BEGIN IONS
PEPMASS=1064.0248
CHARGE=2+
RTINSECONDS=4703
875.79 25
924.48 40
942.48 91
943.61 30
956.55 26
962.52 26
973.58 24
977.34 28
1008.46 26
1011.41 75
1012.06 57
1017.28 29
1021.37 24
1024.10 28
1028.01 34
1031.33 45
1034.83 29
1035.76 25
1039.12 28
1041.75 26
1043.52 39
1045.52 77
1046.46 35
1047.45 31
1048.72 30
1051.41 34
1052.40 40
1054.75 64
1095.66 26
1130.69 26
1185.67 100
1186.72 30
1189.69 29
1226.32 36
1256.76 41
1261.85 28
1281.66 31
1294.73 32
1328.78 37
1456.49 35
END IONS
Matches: {"GPSENGELSAPLELGSLVN[+0.9840]GVS": "uncertain, 55%"}
Measured neutral mass: 2126.035 Da
Labelled peaks: 1185.67 (y12), 1256.76 (y13), 942.48 (b10), 1281.66 (b13), 924.48 (b10-H2O), 943.61 (b10 isotope), 1186.72 (y12 isotope)

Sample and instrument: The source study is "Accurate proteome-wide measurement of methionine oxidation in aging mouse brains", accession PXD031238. In terms of species, the sample is from Mus musculus. The study presents a stable-isotope (16O/18O hydrogen peroxide) blocking method, MobB, to quantify low in vivo methionine oxidation proteome-wide. It was applied to brain cortices of young (6 months) and old (20 months) male mice, three animals per age, with isotope titration points and technical replicates. Sample details: strain: C57BL/6; material: brain cortex. The peptides come from proteins digested with trypsin. Which instrument and fragmentation? Orbitrap Fusion Lumos and CID. Fragments were measured at unit resolution, so match them within 0.5 m/z.